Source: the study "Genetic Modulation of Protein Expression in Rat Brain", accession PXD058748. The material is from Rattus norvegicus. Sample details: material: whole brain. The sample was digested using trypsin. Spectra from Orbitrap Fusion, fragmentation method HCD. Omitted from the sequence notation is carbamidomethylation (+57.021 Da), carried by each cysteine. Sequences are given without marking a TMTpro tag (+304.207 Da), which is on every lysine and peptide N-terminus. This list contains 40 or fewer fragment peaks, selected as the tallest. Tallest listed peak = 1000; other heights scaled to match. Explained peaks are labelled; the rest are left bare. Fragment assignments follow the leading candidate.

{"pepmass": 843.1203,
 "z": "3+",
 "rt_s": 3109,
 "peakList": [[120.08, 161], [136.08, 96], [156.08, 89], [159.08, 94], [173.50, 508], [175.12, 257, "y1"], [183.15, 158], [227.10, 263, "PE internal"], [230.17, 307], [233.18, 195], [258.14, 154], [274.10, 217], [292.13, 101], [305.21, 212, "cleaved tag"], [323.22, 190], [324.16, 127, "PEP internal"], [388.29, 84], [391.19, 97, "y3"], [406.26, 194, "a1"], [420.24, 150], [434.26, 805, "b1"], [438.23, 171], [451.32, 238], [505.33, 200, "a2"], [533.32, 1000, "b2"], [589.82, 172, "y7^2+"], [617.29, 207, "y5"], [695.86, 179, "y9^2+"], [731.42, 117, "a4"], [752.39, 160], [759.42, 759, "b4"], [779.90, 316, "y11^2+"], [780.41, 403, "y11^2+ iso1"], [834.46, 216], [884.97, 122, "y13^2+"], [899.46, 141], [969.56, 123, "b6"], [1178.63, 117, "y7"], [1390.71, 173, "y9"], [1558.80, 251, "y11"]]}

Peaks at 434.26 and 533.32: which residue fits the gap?
Gap: 99.06 | Match: valine (V) | Residue mass: 99.07

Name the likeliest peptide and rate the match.
EVPEPLPAPDEKPETDR (confidence 99%)